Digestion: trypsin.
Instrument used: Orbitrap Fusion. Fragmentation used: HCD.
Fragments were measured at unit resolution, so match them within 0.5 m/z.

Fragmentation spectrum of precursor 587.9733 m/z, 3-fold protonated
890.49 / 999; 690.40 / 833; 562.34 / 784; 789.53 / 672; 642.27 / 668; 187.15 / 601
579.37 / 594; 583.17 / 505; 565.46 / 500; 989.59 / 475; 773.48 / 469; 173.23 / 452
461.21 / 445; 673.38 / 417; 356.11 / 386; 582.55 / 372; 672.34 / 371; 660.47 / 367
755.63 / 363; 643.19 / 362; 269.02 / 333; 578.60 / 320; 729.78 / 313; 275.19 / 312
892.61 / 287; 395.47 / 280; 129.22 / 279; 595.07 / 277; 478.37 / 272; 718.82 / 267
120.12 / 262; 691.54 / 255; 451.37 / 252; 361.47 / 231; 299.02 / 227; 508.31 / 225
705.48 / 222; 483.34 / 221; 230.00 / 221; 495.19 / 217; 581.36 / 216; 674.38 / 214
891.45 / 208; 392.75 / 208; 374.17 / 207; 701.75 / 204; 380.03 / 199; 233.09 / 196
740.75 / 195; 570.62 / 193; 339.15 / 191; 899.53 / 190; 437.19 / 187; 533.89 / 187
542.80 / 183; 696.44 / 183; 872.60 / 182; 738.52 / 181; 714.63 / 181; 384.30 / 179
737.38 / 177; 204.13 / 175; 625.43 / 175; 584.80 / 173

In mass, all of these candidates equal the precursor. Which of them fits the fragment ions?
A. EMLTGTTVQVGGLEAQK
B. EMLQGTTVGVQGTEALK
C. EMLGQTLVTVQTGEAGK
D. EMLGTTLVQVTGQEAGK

Answer: C (EMLGQTLVTVQTGEAGK). Count of matched b and y ions: 4 for A, 3 for B, 14 for C and 8 for D.

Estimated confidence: 99%
Labelled peaks: 204.13 (y2+); 233.09 (a2+); 275.19 (y3+); 374.17 (b3+); 395.47 (y8++); 461.21 (y5+); 478.37 (b9-H2O++); 495.19 (y10++); 562.34 (y6+); 660.47 (b6+); 690.40 (y7+); 691.54 (y7+ isotope); 773.48 (b7+); 789.53 (y8+); 872.60 (b8+); 890.49 (y9+); 891.45 (y9+ isotope); 989.59 (y10+)